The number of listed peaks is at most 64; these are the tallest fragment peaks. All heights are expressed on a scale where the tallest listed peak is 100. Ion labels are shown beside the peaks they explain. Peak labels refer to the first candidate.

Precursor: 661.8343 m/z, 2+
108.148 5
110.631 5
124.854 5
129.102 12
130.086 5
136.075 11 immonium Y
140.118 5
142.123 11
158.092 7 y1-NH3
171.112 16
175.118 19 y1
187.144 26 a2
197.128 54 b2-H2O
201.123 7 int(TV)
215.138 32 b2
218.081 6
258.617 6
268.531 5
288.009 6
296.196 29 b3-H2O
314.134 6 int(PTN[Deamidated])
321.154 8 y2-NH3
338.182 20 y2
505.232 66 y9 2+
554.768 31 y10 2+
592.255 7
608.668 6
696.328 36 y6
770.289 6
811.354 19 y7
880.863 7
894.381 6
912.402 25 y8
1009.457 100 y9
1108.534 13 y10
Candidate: ITVPTN[Deamidated]GATEYR
Estimated confidence: 0.99
Modified residues: deamidation on N6
Chemical formula: C57H91N15O21
Precursor error: +2.0 ppm
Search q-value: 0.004
Precursor neutral mass: 1321.654 Da

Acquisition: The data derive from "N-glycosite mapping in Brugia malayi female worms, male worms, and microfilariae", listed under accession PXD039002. In terms of species, the sample is from Brugia malayi. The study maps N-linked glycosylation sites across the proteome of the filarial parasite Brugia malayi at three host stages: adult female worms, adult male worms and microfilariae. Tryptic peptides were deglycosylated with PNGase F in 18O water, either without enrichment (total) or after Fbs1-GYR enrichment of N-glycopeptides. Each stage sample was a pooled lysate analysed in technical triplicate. The sample: material: whole worms; time: adult male; treatment: PNGase F deglycosylation in 18O water; extract: total tryptic peptides (no enrichment). Protease for the digest: trypsin. Acquisition instrument: Q Exactive.